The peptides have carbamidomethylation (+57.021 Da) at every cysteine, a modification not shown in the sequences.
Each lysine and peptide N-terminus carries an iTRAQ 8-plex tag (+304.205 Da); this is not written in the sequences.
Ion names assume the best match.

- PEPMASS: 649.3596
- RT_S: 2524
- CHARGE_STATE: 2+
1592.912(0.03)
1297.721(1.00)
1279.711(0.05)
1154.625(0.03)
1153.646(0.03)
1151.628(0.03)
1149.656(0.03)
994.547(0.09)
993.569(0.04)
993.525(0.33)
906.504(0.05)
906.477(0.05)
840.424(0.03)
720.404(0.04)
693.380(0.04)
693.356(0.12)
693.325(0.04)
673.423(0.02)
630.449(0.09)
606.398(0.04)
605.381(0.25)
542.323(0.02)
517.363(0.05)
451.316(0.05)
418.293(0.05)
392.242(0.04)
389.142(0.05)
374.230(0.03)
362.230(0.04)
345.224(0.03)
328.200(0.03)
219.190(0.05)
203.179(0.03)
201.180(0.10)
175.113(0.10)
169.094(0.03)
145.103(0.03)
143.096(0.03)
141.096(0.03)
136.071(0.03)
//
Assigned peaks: 328.200: y3-NH3, 345.224: y3, 392.242: b1, 605.381: y5, 693.356: b3, 720.404: y6, 840.424: b4, 906.477: y7, 1297.721: parent
Proposed peptides:
#1 SWDFLGLR (99%)
Modified residues: only the fixed ones
Molecular formula: C54[13C]7H92N15[15N]O15
Precursor error: -6.7 ppm
Bonds covered: 5 of 7
Source protein: non-specific serine/threonine protein kinase (Ahy_B04g073476, A0A444ZQI3)
Measured neutral mass: 1296.705 Da
Order taken from the database: G6-R8

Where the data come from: The biological source of the sample is Arachis hypogaea. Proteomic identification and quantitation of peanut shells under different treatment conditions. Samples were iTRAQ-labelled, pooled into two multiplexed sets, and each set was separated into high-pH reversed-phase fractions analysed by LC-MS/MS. Sample details: run type: fraction series; material: shell; extract: high-pH reversed-phase peptide fraction; itraq channels: mixed treatment conditions. enzyme=trypsin. The instrument was TripleTOF 5600.